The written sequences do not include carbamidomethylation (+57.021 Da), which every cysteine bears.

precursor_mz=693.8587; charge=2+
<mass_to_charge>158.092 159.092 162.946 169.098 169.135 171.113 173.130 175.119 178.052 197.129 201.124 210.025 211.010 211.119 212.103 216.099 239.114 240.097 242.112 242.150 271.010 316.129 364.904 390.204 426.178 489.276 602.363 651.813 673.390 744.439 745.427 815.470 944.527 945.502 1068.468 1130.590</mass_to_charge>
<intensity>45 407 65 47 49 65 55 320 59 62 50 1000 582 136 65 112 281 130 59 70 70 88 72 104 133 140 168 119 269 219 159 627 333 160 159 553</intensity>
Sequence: QQWEAAALVSQR
Estimated confidence: 99%
Modified residues: none; Elemental formula: C60H95N19O19; Share of listed intensity explained: 56%; Backbone bonds with an ion: 9 of 11; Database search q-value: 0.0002
Fragment annotation:
mz,ion
815.470,y8
1130.590,y10
159.092,W immonium
944.527,y9
175.119,y1
239.114,b2-H2O
673.390,y6
744.439,y7
602.363,y5
489.276,y4
426.178,b3-NH3
240.097,b2-NH3
216.099,int SQ
390.204,y3
316.129,int WE
158.092,y1-NH3

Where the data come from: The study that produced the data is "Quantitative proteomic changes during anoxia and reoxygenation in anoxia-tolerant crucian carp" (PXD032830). Sample details: organism: Carassius carassius. Proteolysis was carried out with trypsin. Spectra were acquired on Q Exactive.